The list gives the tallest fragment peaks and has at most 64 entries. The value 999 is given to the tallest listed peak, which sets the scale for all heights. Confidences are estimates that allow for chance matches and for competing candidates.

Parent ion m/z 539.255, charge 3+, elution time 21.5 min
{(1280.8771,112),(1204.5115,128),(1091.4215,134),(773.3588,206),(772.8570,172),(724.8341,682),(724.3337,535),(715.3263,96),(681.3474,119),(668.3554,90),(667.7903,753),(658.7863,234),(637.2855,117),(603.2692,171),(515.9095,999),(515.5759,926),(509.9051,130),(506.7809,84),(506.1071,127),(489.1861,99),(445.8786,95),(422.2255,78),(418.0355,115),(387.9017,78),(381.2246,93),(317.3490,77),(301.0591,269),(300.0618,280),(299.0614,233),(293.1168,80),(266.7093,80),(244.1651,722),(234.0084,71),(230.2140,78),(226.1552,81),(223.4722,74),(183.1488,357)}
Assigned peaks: 226.1552 -> y2-H2O; 244.1651 -> y2; 381.2246 -> y3; 515.5759 -> y12³⁺; 515.9095 -> y12³⁺ 13C; 603.2692 -> y9²⁺; 658.7863 -> y10-H2O²⁺; 667.7903 -> y10²⁺; 681.3474 -> y5; 715.3263 -> y11-H2O²⁺; 724.3337 -> y11²⁺; 724.8341 -> y11²⁺ 13C; 772.8570 -> y12²⁺; 773.3588 -> y12²⁺ 13C
Top candidate: APIEEEHEHYHPK 99%
Theoretical neutral mass: 1614.7427 Da
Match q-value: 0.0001
Source protein: NADH-ubiquinone oxidoreductase-like protein (CTHT_0016630, G0S2B3)
Protein positions: 2-14
Organism: Chaetomium thermophilum
Residues whose order the peaks leave open: E5-E8, H9-Y10, P12-K13

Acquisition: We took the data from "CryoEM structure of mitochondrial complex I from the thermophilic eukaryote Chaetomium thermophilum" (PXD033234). The sample analysed here came from Thermochaetoides thermophila. Conditions of this sample: material: purified mitochondrial complex I. Digested with trypsin. Precursors were fragmented using HCD; instrument: Orbitrap Fusion Lumos.